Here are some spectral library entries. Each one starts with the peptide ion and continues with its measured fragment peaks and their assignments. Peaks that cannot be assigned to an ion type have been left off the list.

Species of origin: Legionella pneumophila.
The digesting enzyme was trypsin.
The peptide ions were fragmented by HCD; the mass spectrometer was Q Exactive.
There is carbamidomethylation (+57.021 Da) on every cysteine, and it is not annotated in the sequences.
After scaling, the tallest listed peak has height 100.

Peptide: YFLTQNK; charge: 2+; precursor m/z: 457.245
101.071=4 [immonium Q]
120.081=43 [immonium F]
129.102=9 [y1-H2O]
136.076=100 [immonium Y]
147.113=5 [y1]
197.128=2 [int LT-H2O]
215.139=2 [int LT]
230.113=4 [int TQ]
243.109=4 [int QN]
243.145=2 [y2-H2O]
244.129=3 [y2-NH3]
261.155=13 [y2]
283.144=74 [a2]
311.139=14 [b2]
344.156=2 [int TQN]
371.203=6 [y3-H2O]
372.187=9 [y3-NH3]
389.214=6 [y3]
472.253=2 [y4-H2O]
490.262=26 [y4]
585.335=8 [y5-H2O]
603.346=50 [y5]
750.414=17 [y6]
Conf.: 0.99

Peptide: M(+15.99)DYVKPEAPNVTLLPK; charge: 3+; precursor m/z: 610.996
104.053=8 [immonium M]
129.103=65 [y1-H2O]
130.087=10 [y1-NH3]
136.076=50 [immonium Y]
147.113=25 [y1]
199.072=9 [b2-CH4SO]
226.155=25 [y2-H2O]
244.166=100 [y2]
263.070=31 [b2]
298.140=22 [int PEA]
311.172=14 [int PNV]
357.250=14 [y3]
362.135=11 [b3-CH4SO]
426.133=31 [b3]
426.235=17 [int KPEA]
441.277=27 [y8++]
470.334=8 [y4]
525.203=10 [b4]
525.305=12 [int PNVTL]
571.382=27 [y5]
581.269=15 [b10++]
638.388=10 [int PNVTLL]
653.891=10 [y12++]
670.451=16 [y6]
784.494=20 [y7]
881.548=29 [y8]
950.431=16 [b8]
1178.681=19 [y11]
Conf.: 0.99

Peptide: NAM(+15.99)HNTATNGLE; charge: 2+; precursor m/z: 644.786
102.056=12 [immonium E]
110.072=14 [immonium H]
130.050=17 [y1-H2O]
143.118=24 [int GL-CO]
148.061=100 [y1]
158.093=11 [a2]
171.113=17 [int GL]
172.072=19 [int NG]
186.088=12 [b2]
216.098=17 [int NT]
252.109=5 [int HN]
261.145=34 [y2]
273.120=21 [int TNG]
285.156=20 [int NGL]
318.166=6 [y3]
344.156=6 [int ATNG]
378.658=5 [b7++]
429.182=6 [b8++]
432.209=6 [y4]
442.186=6 [a4]
470.182=13 [b4]
477.201=8 [b9-H2O++]
505.710=22 [b10-H2O++]
506.201=22 [b10-NH3++]
514.716=80 [b10++]
584.226=22 [b5]
667.262=5 [b6-H2O]
685.273=20 [b6]
692.311=5 [b7-CH4SO]
738.300=15 [b7-H2O]
739.284=6 [b7-NH3]
756.311=45 [b7]
793.359=6 [b8-CH4SO]
839.348=21 [b8-H2O]
857.359=17 [b8]
907.403=8 [b9-CH4SO]
953.389=6 [b9-H2O]
964.425=25 [b10-CH4SO]
971.404=11 [b9]
1010.412=14 [b10-H2O]
1011.398=21 [b10-NH3]
1028.424=94 [b10]
Conf.: 0.98